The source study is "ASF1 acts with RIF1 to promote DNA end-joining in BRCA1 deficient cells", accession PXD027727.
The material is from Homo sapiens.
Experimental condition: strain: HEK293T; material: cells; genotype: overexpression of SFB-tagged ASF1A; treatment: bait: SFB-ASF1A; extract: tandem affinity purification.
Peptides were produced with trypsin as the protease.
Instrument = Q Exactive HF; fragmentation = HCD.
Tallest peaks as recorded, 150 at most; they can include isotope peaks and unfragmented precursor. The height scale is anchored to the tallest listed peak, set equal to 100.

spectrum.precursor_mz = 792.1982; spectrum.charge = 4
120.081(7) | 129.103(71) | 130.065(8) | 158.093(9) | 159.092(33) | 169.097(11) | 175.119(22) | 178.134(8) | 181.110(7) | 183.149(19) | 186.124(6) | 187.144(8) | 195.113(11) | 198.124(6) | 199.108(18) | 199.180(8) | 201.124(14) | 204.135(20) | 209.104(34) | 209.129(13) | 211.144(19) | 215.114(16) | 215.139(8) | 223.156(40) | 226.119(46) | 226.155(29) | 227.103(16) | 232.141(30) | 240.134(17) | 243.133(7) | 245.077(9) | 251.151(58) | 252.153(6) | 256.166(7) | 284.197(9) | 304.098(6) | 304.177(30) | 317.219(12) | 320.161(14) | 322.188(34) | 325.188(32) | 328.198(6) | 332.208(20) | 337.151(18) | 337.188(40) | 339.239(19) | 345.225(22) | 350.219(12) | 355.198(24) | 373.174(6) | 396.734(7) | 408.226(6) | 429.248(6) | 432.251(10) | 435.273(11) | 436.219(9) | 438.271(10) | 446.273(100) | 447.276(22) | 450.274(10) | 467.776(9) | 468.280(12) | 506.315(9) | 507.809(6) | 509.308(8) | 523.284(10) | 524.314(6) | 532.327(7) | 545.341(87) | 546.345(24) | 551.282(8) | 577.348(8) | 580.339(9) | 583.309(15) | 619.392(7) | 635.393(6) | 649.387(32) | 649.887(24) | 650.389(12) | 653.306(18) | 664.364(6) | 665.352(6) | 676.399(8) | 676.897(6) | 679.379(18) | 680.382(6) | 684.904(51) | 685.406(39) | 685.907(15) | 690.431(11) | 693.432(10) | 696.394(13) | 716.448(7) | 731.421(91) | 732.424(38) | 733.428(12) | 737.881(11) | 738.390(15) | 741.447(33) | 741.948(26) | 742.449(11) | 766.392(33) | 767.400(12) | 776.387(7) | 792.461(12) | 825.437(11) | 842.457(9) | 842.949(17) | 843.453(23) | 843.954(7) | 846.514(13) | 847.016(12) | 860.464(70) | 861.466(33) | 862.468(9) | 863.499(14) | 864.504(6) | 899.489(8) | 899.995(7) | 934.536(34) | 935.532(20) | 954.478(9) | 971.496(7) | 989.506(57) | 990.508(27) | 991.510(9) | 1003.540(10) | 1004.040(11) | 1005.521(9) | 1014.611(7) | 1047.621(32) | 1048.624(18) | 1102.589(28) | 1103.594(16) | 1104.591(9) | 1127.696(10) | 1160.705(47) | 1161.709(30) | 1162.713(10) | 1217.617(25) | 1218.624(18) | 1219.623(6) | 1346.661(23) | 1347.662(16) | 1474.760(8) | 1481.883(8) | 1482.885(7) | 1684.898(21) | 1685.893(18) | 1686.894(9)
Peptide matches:
1. KPEPQVLAALLHALPLKEDLEEWVTIGR (confidence 99%)
Chemical formula: C146H237N37O41; Monoisotopic mass: 3164.7598 Da; Error: +1.2 ppm; Intensity explained: 81%; Cleavages seen: 23 of 27; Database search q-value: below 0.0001; Species: Homo sapiens
Fragment matches:
y1-NH3 158.093
imm(W) 159.092
b3-H2O++ 169.097
y1 175.119
int(HA-CO) 181.110
int(LP-CO) 183.149
int(TI-CO) 187.144
int(PQ-CO) 198.124
int(PE-CO) 199.108
int(VT) 201.124
int(HA) 209.104
b2-NH3 209.129
int(LP) 211.144
y2-NH3 215.114
int(TI) 215.139
int(LH-CO) 223.156
int(PQ) 226.119
b2 226.155
int(PE) 227.103
y2 232.141
int(LE) 243.133
int(ED) 245.077
int(LH) 251.151
int(LH) M+1 252.153
int(LAA) 256.166
int(VLA) 284.197
int(LHA) 322.188
int(PQV) 325.188
y3-NH3 328.198
b3-H2O 337.188
int(PLK) 339.239
y3 345.225
b3 355.198
int(KED) 373.174
b7++ 396.734
y4-NH3 429.248
b8++ 432.251
int(ALLH) 435.273
int(PQVL) 438.271
y4 446.273
y4 M+1 447.276
b9++ 467.776
int(PLKE) 468.280
int(PQVLA) 509.308
b10++ 524.314
y5 545.341
y5 M+1 546.345
int(PEPQV) 551.282
int(PLKED) 583.309
b12++ 649.387
b12++ M+1 649.887
b12++ M+2 650.389
int(PEPQVL) 664.364
b6 679.379
b6 M+1 680.382
b13++ 684.904
b13++ M+1 685.406
b13++ M+2 685.907
int(PLKEDL) 696.394
y6 731.421
y6 M+1 732.424
y6 M+2 733.428
y12++ 737.881
y12++ M+1 738.390
b14++ 741.447
b14++ M+1 741.948
b14++ M+2 742.449
y7-H2O 842.457
y14++ 842.949
y14++ M+1 843.453
y14++ M+2 843.954
b16++ 846.514
b16++ M+1 847.016
y7 860.464
y7 M+1 861.466
y7 M+2 862.468
b8 863.499
b8 M+1 864.504
y15++ 899.489
y15++ M+1 899.995
b9 934.536
b9 M+1 935.532
y8-H2O 971.496
y8 989.506
y8 M+1 990.508
y8 M+2 991.510
y17++ 1003.540
y17++ M+1 1004.040
b10 1047.621
b10 M+1 1048.624
y9 1102.589
y9 M+1 1103.594
y9 M+2 1104.591
b11 1160.705
b11 M+1 1161.709
b11 M+2 1162.713
y10 1217.617
y10 M+1 1218.624
y10 M+2 1219.623
y11 1346.661
y11 M+1 1347.662
y12 1474.760
b14 1481.883
b14 M+1 1482.885
y14 1684.898
y14 M+1 1685.893
y14 M+2 1686.894